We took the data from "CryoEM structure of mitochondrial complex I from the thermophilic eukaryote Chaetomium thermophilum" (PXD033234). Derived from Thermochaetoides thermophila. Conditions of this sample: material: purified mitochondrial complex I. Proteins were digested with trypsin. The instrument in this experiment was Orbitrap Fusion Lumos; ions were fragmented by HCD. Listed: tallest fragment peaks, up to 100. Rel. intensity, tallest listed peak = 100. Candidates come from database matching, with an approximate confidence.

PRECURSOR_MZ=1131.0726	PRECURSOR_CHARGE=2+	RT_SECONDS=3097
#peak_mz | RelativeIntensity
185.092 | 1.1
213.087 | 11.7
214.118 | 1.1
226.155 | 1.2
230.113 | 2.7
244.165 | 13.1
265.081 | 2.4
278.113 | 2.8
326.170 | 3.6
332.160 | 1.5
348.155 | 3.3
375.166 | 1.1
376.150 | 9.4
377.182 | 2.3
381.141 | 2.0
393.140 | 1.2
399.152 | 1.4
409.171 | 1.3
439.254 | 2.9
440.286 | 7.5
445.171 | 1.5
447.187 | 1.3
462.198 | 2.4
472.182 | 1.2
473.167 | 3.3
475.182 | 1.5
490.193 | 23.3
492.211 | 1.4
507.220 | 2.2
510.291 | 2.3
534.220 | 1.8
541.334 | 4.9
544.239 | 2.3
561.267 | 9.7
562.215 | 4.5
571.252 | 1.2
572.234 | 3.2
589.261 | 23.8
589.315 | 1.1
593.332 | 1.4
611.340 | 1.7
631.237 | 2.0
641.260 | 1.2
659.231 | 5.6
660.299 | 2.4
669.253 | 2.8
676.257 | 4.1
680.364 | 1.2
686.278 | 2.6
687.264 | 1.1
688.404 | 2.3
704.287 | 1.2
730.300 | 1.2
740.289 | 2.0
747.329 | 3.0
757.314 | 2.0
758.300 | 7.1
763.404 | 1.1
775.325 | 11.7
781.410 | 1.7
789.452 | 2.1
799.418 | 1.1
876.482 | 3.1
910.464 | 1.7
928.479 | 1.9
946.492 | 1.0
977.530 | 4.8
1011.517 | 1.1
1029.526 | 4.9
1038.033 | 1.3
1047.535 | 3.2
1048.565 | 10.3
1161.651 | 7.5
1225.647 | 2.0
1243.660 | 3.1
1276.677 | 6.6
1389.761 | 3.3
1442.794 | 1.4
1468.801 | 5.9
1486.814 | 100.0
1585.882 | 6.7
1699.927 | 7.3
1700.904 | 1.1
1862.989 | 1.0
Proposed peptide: N(deam)APDYNVPIDIATSTFTPVPK
Match probability: 95%
Formula: C103H157N23O34 | Calculated monoisotopic mass: 2260.1263 Da | From protein: NADH dehydrogenase [ubiquinone] iron-sulfur protein 4, mitochondrial (CTHT_0039340, G0S3Y7) | Organism: Chaetomium thermophilum | Precursor neutral mass: 2260.131 Da | Stretches of unproven order: N1-A2, P3-D4, P18-V19, P20-K21
Fragment ions: 1486.814 is y14 | 589.261 is internal-PDYNV | 490.193 is internal-PDYN | 244.165 is y2 | 775.325 is b7 | 213.087 is internal-PD | 1048.565 is y10 | 376.150 is internal-PDY | 440.286 is y4 | 1161.651 is y11 | 1699.927 is y16 | 758.300 is b7-NH3 | 1585.882 is y15 | 1276.677 is y12 | 1468.801 is y14-H2O | 659.231 is b6-NH3 | 541.334 is y5 | 1029.526 is y19-NH3++ | 977.530 is y9 | 562.215 is b5 | 676.257 is b6 | 326.170 is internal-PID | 1389.761 is y13 | 876.482 is y8 | 747.329 is a7 | 439.254 is internal-PIDI | 278.113 is internal-YN | 377.182 is internal-YNV | 688.404 is y6 | 510.291 is internal-PIDIA | 789.452 is y7 | 757.314 is b7-H2O | 381.141 is b4-H2O | 534.220 is a5 | 611.340 is internal-PIDIAT | 399.152 is b4 | 492.211 is internal-DYNV | 447.187 is internal-APDY | 1038.033 is y19++ | 393.140 is internal-DYN | 226.155 is y2-H2O | 185.092 is internal-PD-CO | 214.118 is internal-NV | 1862.989 is y17